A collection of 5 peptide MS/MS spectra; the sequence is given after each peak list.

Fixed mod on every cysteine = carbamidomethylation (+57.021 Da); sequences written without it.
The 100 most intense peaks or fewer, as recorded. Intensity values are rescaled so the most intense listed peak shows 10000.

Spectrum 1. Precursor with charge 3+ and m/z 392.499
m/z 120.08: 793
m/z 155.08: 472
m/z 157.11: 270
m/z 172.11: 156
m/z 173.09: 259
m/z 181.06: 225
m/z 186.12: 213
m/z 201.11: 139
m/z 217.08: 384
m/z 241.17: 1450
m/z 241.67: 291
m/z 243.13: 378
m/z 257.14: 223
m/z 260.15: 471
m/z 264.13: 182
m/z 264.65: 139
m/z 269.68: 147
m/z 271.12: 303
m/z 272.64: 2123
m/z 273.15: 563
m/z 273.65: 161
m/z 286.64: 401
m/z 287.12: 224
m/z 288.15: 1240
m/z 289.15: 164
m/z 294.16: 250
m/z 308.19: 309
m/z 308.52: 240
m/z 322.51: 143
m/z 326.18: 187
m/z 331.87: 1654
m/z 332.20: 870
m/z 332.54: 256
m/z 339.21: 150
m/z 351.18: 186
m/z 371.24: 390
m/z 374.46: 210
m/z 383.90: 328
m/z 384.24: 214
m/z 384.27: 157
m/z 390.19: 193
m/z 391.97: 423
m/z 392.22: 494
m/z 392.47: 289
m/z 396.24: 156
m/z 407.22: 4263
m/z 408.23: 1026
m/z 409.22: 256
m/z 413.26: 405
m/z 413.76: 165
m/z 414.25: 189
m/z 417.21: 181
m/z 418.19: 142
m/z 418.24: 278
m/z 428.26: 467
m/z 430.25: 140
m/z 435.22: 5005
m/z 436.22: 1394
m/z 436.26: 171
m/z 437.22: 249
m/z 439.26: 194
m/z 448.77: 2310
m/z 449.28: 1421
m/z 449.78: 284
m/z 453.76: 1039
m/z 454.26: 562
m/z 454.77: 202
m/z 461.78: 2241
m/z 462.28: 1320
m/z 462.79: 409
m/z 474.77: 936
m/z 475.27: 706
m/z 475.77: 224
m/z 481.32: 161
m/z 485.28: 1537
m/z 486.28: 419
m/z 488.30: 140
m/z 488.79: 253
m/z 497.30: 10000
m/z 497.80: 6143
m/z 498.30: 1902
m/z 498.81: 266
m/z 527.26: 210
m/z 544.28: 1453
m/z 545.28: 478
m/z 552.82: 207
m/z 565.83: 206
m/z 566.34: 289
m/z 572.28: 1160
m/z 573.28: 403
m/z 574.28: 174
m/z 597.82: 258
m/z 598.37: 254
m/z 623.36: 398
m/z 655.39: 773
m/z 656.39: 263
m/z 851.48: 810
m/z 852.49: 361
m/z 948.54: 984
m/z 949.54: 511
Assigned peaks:
m/z 287.12: y2 +HM
m/z 217.08: a2
Shortlist:
* DEAENAMKHM 90%
Chemical formula: C46H74N14O18S2 | Matched intensity: 1% | Taxon: Trichoplusia ni | Observed mass: 1174.475 Da

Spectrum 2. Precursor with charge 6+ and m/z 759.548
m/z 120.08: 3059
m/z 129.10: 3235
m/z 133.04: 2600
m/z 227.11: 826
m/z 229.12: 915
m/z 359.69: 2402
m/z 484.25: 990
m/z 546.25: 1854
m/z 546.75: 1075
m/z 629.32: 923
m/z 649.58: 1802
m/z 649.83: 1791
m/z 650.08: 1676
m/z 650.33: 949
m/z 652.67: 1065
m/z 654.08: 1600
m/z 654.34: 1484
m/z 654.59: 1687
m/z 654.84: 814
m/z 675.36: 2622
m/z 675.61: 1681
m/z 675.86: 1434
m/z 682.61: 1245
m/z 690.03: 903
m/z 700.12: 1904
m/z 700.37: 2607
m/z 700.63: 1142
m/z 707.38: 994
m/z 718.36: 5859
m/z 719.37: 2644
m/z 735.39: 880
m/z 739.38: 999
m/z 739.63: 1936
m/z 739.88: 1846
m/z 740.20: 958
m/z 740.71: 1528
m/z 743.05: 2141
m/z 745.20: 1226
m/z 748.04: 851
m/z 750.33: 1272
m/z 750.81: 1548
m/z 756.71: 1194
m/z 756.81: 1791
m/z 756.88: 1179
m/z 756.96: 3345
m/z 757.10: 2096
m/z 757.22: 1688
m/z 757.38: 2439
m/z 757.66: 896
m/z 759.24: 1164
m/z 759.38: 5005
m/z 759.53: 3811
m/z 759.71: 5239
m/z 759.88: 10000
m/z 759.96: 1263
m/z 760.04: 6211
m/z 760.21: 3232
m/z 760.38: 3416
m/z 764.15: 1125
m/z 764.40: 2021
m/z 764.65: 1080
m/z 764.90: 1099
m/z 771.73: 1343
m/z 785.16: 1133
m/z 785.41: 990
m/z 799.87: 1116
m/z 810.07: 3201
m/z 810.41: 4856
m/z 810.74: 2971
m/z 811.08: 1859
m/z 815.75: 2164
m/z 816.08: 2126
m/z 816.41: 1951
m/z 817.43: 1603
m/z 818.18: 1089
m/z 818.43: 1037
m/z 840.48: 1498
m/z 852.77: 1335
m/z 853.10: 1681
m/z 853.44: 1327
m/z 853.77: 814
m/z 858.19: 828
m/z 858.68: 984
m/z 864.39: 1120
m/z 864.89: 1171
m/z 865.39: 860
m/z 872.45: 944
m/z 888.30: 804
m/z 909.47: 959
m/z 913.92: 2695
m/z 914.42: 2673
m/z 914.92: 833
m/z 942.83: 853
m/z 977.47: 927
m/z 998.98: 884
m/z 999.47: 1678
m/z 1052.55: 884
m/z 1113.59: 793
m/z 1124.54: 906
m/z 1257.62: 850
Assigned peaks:
m/z 227.11: y2 +HA
m/z 484.25: y4 +KE
m/z 718.36: y6 +PH
m/z 359.69: y6^2+
m/z 817.43: y7 +V
m/z 977.47: y8 +C
m/z 1124.54: y9 +F
m/z 750.33: y12^2+ +TNC
m/z 799.87: y13^2+ +V
m/z 864.39: y14^2+ +E
m/z 913.92: y15^2+ +V
m/z 998.98: y17^2+ +GI
m/z 546.25: b9^2+
m/z 690.03: b18^3+
m/z 1113.59: b20^2+ +GT
m/z 771.73: b21^3+ +S
m/z 810.07: b22^3+ +D
m/z 852.77: b23^3+ +K
m/z 909.47: b25^3+ +GI
m/z 756.71: prec-NH3^6+
m/z 629.32: PHKEH internal
m/z 120.08: imm F
m/z 133.04: imm C(cam)
m/z 546.75: b9^2+ isotope
m/z 719.37: y6 isotope
m/z 756.88: prec-NH3^6+ isotope
m/z 810.41: b22^3+ isotope
m/z 810.74: b22^3+ 2nd isotope
m/z 811.08: b22^3+ 3rd isotope
m/z 818.43: y7 isotope
m/z 853.10: b23^3+ isotope
m/z 853.44: b23^3+ 2nd isotope
m/z 853.77: b23^3+ 3rd isotope
m/z 864.89: y14^2+ isotope
m/z 865.39: y14^2+ 2nd isotope
m/z 914.42: y15^2+ isotope
m/z 914.92: y15^2+ 2nd isotope
m/z 999.47: y17^2+ isotope
Shortlist:
* DAYERRNADSHRVIGTLLGTSDKGIVEVTNCFCVPHKEHA 90%
Chemical formula: C193H307N61O63S2 | Matched intensity: 36% | Taxon: Trichoplusia ni | Observed mass: 4551.244 Da

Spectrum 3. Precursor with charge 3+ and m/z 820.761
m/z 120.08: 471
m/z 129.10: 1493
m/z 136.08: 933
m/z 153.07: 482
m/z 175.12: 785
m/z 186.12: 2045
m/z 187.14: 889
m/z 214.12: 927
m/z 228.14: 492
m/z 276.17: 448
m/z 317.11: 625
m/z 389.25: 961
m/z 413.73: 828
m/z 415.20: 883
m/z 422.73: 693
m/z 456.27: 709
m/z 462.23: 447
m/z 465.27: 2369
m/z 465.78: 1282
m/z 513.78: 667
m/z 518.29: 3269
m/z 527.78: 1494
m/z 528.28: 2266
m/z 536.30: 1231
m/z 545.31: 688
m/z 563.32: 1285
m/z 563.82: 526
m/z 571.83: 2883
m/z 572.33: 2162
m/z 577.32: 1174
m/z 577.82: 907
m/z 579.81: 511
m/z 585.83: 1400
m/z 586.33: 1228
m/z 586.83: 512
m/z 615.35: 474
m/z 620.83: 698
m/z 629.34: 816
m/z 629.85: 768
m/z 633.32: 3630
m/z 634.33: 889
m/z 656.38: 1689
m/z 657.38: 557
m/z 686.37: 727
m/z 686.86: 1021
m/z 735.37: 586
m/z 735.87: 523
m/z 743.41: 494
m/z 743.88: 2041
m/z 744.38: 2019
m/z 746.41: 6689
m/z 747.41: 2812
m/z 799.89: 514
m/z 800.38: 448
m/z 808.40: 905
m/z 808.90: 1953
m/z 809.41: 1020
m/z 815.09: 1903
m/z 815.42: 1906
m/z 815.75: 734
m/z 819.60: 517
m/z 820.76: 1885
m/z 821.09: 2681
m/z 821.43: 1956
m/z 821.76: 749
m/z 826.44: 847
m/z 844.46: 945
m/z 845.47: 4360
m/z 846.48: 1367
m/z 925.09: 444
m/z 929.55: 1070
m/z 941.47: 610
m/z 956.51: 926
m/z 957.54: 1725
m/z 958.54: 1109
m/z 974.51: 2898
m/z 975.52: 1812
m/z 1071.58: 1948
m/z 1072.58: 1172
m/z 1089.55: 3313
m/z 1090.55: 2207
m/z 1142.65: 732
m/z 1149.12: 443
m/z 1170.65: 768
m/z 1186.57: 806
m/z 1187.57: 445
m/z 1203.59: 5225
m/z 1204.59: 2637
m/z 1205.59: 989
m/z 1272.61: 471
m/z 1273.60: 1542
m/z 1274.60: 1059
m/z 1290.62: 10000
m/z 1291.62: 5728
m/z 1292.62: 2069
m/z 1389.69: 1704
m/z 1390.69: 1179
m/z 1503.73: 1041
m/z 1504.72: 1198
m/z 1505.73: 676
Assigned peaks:
m/z 175.12: y1 +R
m/z 276.17: y2 +T
m/z 389.25: y3 +I
m/z 518.29: y4 +E
m/z 633.32: y5 +D
m/z 746.41: y6 +I
m/z 845.47: y7 +V
m/z 974.51: y8 +E
m/z 1089.55: y9 +D
m/z 1203.59: y10 +N
m/z 1290.62: y11 +S
m/z 1389.69: y12 +V
m/z 1503.73: y13 +N
m/z 808.90: y14^2+ +I
m/z 415.20: b3 +[Acetyl]-SER
m/z 528.28: b4 +L
m/z 656.38: b5 +K
m/z 743.41: b6 +S
m/z 844.46: b7 +T
m/z 422.73: b7^2+
m/z 957.54: b8 +I
m/z 1071.58: b9 +N
m/z 536.30: b9^2+
m/z 1170.65: b10 +V
m/z 585.83: b10^2+
m/z 629.34: b11^2+ +S
m/z 686.37: b12^2+ +N
m/z 743.88: b13^2+ +D
m/z 808.40: b14^2+ +E
m/z 186.12: y3-H2O^2+
m/z 956.51: y8-H2O
m/z 1186.57: y10-NH3
m/z 1272.61: y11-H2O
m/z 1273.60: y11-NH3
m/z 826.44: b7-H2O
m/z 413.73: b7-H2O^2+
m/z 527.78: b9-NH3^2+
m/z 577.32: b10-NH3^2+
m/z 620.83: b11-NH3^2+
m/z 735.37: b13-NH3^2+
m/z 799.89: b14-NH3^2+
m/z 929.55: a8
m/z 1142.65: a10
m/z 815.09: prec-NH3^3+
m/z 820.76: prec^3+
m/z 214.12: NV internal
m/z 228.14: IN internal
m/z 317.11: SND internal
m/z 577.82: b10-NH3^2+ isotope
m/z 586.33: b10^2+ isotope
m/z 586.83: b10^2+ 2nd isotope
m/z 629.85: b11^2+ isotope
m/z 634.33: y5 isotope
m/z 657.38: b5 isotope
m/z 686.86: b12^2+ isotope
m/z 735.87: b13-NH3^2+ isotope
m/z 744.38: b13^2+ isotope
m/z 747.41: y6 isotope
m/z 800.38: b14-NH3^2+ isotope
m/z 815.42: prec-NH3^3+ isotope
m/z 815.75: prec-NH3^3+ 2nd isotope
m/z 821.09: prec^3+ isotope
m/z 821.43: prec^3+ 2nd isotope
m/z 821.76: prec^3+ 3rd isotope
m/z 846.48: y7 isotope
m/z 958.54: b8 isotope
m/z 975.52: y8 isotope
m/z 1072.58: b9 isotope
m/z 1090.55: y9 isotope
m/z 1187.57: y10-NH3 isotope
m/z 1204.59: y10 isotope
m/z 1205.59: y10 2nd isotope
m/z 1274.60: y11-NH3 isotope
m/z 1291.62: y11 isotope
m/z 1292.62: y11 2nd isotope
m/z 1390.69: y12 isotope
m/z 1504.72: y13 isotope
m/z 1505.73: y13 2nd isotope
Shortlist:
* [Acetyl]-SERLKSTINVSNDEVIDEITR 99%
Chemical formula: C102H174N30O40 | Matched intensity: 86% | Observed mass: 2459.261 Da

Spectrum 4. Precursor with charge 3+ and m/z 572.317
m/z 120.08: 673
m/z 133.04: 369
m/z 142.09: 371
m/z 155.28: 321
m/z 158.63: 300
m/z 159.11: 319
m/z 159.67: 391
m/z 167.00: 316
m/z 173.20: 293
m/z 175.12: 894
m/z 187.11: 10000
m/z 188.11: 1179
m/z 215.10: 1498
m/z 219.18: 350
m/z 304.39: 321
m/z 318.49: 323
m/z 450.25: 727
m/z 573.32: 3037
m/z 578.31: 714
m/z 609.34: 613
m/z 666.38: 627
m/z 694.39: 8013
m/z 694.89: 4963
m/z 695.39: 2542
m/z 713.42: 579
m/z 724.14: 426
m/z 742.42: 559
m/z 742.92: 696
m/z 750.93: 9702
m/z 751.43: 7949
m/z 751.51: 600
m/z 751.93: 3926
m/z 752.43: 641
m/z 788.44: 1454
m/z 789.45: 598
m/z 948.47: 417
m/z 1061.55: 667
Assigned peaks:
m/z 175.12: y1 +R
m/z 450.25: y3 +FQ
m/z 578.31: y4 +Q
m/z 788.44: y6 +PL
m/z 948.47: y7 +C
m/z 1061.55: y8 +I
m/z 609.34: y9^2+ +R
m/z 694.39: y11^2+ +GL
m/z 750.93: y12^2+ +I
m/z 215.10: b2 +DV
m/z 742.42: y12-NH3^2+
m/z 187.11: a2
m/z 120.08: imm F
m/z 133.04: imm C(cam)
m/z 188.11: a2 isotope
m/z 694.89: y11^2+ isotope
m/z 695.39: y11^2+ 2nd isotope
m/z 742.92: y12-NH3^2+ isotope
m/z 751.43: y12^2+ isotope
m/z 751.93: y12^2+ 2nd isotope
m/z 752.43: y12^2+ 3rd isotope
m/z 789.45: y6 isotope
Shortlist:
* DVIGLRICPLQFQR 99%
Chemical formula: C76H127N23O20S | Matched intensity: 87% | Taxon: Trichoplusia ni | Observed mass: 1713.929 Da

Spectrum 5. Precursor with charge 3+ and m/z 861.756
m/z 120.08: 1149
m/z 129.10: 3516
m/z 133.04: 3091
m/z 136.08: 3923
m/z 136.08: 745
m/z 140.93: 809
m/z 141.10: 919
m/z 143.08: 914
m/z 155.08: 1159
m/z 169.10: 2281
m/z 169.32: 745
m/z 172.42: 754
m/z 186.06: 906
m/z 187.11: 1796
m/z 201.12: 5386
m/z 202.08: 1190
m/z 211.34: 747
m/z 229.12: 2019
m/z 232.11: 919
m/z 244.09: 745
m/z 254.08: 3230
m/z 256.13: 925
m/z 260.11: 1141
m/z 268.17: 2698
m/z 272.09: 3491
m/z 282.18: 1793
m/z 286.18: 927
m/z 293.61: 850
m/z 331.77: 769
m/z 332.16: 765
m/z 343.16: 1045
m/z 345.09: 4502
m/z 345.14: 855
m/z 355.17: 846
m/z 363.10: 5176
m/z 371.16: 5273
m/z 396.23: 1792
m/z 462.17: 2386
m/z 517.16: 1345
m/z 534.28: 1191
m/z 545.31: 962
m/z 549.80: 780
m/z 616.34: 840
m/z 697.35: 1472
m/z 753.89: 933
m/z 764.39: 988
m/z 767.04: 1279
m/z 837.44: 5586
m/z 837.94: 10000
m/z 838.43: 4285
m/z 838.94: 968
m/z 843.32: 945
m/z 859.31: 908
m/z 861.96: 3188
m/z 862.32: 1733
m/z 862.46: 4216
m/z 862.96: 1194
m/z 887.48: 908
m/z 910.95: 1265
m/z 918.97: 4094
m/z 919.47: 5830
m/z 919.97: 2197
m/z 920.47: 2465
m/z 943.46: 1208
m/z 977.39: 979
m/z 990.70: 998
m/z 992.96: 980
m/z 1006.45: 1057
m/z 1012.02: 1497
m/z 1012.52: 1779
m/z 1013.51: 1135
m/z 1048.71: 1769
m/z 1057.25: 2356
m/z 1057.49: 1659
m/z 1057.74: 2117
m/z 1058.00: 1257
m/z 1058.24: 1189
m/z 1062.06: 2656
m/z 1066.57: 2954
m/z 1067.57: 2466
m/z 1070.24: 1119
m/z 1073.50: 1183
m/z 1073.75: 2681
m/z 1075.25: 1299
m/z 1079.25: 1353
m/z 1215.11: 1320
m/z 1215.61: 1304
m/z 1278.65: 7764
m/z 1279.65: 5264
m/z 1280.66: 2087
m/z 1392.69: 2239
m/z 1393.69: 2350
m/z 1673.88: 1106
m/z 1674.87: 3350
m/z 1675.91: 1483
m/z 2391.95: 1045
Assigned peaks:
m/z 545.31: y5
m/z 616.34: y6 +A
m/z 1066.57: y10
m/z 1278.65: y12 +PD
m/z 1392.69: y13 +N
m/z 1673.88: y16 +PAL
m/z 837.44: y16^2+
m/z 918.97: y17^2+ +Y
m/z 1012.02: y19^2+ +SV
m/z 363.10: b3 +DSC
m/z 462.17: b4 +V
m/z 143.08: y2-H2O
m/z 345.09: b3-H2O
m/z 268.17: VVS-H2O internal
m/z 282.18: PAL internal
m/z 286.18: VVS internal
m/z 332.16: YPA internal
m/z 396.23: PALN internal
m/z 133.04: imm C(cam)
m/z 136.08: imm Y
m/z 837.94: y16^2+ isotope
m/z 838.43: y16^2+ 2nd isotope
m/z 838.94: y16^2+ 3rd isotope
m/z 919.47: y17^2+ isotope
m/z 919.97: y17^2+ 2nd isotope
m/z 920.47: y17^2+ 3rd isotope
m/z 1012.52: y19^2+ isotope
m/z 1067.57: y10 isotope
m/z 1279.65: y12 isotope
m/z 1280.66: y12 2nd isotope
m/z 1393.69: y13 isotope
Shortlist:
* DSCVVSVYPALNPDHEALALRDAA 90%
Chemical formula: C111H175N31O38S | Matched intensity: 48% | Taxon: Trichoplusia ni | Observed mass: 2582.246 Da

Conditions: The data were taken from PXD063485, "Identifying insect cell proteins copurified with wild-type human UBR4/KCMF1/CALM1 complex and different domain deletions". Sampled organism(s): Trichoplusia ni. Conditions of this sample: strain: High Five cells; material: purified recombinant human UBR4/KCMF1/CALM1 complex with copurified insect proteins; extract: HisTrap affinity and size-exclusion purification. Enzyme: Asp-N. Spectra were acquired by HCD fragmentation; the instrument was Orbitrap Exploris 480.